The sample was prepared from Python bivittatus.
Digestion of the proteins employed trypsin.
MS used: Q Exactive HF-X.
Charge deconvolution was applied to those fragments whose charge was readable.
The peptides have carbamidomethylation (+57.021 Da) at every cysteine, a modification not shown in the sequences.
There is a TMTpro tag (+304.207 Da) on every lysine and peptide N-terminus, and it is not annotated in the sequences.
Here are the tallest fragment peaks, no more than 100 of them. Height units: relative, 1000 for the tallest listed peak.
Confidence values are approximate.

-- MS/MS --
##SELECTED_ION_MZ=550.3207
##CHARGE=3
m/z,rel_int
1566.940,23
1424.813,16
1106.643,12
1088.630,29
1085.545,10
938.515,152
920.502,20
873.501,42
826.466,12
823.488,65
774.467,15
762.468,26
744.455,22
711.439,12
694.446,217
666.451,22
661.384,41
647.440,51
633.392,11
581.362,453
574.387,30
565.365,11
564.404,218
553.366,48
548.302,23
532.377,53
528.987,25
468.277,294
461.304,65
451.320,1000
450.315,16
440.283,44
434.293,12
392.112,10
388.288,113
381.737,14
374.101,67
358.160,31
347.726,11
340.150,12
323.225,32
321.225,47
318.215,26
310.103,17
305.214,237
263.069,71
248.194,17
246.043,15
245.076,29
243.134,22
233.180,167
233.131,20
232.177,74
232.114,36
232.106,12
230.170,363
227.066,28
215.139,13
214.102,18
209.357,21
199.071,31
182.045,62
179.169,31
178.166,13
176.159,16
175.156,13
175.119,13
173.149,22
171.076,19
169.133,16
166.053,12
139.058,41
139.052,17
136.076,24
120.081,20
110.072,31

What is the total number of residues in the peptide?
It contains 8 residues.

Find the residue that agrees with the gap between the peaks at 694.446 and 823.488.
Spacing 129.042 -> glutamate (E), residue mass 129.043.

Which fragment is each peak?
136.08  imm Y
215.14  internal LE-CO
227.07  internal ED-H2O
243.13  internal LE
245.08  internal ED
263.07  internal DM[Oxidation]
305.21  cleaved tag
340.15  internal LED-H2O
358.16  internal LED
374.10  internal EDM[Oxidation]-H2O
392.11  internal EDM[Oxidation]
434.29  y1-NH3
440.28  a1
451.32  y1
468.28  b1
528.99  p-CH4SO+++
553.37  a2
564.40  y2
581.36  b2
647.44  y3-CH4SO
666.45  a3
694.45  b3
711.44  y3
762.47  y4-CH4SO
823.49  b4
826.47  y4
920.50  b5-H2O
938.52  b5
1085.55  b6

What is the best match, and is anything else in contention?
* YILEDM[Oxidation]LK - 0.99

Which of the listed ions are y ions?
y1, y2, y3 and y4.